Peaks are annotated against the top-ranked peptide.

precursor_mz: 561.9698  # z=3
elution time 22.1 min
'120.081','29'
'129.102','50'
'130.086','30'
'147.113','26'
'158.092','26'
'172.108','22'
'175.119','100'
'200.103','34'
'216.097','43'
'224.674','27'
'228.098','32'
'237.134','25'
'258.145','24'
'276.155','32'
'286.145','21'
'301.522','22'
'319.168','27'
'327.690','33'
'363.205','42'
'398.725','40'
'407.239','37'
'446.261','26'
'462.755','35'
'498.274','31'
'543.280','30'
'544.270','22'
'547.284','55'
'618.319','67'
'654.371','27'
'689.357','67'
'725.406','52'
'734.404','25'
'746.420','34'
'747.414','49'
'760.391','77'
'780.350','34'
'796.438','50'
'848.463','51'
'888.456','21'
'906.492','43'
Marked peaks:
y1: 175.119
y8: 760.391
y7: 689.357
y6: 618.319
y5: 547.284
b7: 725.406
b8: 796.438
b9-H2O: 906.492
internal GSA: 216.097
b7^2+: 363.205
b8^2+: 398.725
b9^2+: 462.755
internal AQ: 200.103
b6^2+: 327.690
b10^2+: 498.274
b6: 654.371
b6-NH3^2+: 319.168
y1-NH3: 158.092
internal AQ-CO: 172.108
y9: 888.456
Candidates, best first:
1. [+57.0215]-KRPGSAAAQAAAAATER (prob. 20%)
2. K[+57.0215]RPGSAAAQAAAAATER (prob. 10%)
Observed mass: 1682.888 Da

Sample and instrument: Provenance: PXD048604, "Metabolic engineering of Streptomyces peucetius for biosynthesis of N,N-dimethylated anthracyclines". The origin of the sample is Streptomyces peucetius subsp. caesius. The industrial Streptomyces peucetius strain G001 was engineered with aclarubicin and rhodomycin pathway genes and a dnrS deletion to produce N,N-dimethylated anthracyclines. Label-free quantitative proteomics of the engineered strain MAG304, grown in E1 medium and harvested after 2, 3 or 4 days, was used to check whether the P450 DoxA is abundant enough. Digestion enzyme: trypsin. The fragmentation method was HCD, and the measurements were made on Q Exactive HF.